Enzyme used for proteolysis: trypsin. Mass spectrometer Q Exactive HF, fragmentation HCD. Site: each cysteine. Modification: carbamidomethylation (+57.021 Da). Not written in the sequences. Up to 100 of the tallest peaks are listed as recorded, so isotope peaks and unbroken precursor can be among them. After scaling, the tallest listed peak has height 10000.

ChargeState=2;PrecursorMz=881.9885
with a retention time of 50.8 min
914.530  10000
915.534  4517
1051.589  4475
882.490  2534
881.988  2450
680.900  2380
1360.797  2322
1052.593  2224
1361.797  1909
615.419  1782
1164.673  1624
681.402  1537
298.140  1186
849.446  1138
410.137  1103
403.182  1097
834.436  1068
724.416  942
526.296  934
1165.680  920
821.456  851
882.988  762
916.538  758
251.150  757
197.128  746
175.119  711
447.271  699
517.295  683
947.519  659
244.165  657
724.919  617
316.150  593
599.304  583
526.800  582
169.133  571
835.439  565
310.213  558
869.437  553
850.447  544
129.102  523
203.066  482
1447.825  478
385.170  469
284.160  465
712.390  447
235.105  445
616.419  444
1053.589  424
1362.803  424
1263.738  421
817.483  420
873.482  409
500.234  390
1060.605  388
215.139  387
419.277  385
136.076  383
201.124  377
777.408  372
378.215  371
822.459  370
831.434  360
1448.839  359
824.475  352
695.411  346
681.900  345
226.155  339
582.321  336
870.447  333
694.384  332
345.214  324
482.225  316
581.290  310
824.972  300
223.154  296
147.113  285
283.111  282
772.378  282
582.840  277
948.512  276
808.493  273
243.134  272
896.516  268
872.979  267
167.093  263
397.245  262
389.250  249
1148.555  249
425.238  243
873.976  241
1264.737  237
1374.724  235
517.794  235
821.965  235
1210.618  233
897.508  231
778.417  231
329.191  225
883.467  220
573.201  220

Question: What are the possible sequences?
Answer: DSLSPVLHPSDLILTR (confident)

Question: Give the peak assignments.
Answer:
169.133  internal-PV-CO
175.119  y1
197.128  internal-PV
201.124  internal-SL
203.066  b2
215.139  internal-LT
223.154  internal-LH-CO
251.150  internal-LH
284.160  internal-SPV
298.140  b3-H2O
310.213  internal-PVL
316.150  b3
385.170  b4-H2O
389.250  y3
397.245  internal-LSPV
403.182  b4
447.271  internal-PVLH
482.225  b5-H2O
500.234  b5
517.295  y9-H2O++
517.794  y9-H2O++ 13C
526.296  y9++
526.800  y9++ 13C
581.290  b6-H2O
582.840  y10++
599.304  b6
615.419  y5
616.419  y5 13C
680.900  y12++
681.402  y12++ 13C
681.900  y12++ 13C2
712.390  b7
724.416  y13++
724.919  y13++ 13C
817.483  y7
821.456  a8
822.459  a8 13C
824.475  y15++
824.972  y15++ 13C
831.434  b8-H2O
849.446  b8
850.447  b8 13C
872.979  precursor-H2O++
873.482  precursor-NH3++
873.976  precursor-NH3++ 13C
881.988  precursor++
882.490  precursor++ 13C
882.988  precursor++ 13C2
896.516  y8-H2O
897.508  y8-NH3
914.530  y8
915.534  y8 13C
916.538  y8 13C2
1051.589  y9
1052.593  y9 13C
1053.589  y9 13C2
1148.555  b11
1164.673  y10
1165.680  y10 13C
1263.738  y11
1264.737  y11 13C
1360.797  y12
1361.797  y12 13C
1362.803  y12 13C2
1374.724  b13
1447.825  y13
1448.839  y13 13C

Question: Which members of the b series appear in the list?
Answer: b2, b3, b4, b5, b6, b7, b8, b11 and b13.

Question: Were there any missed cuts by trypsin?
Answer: It has none.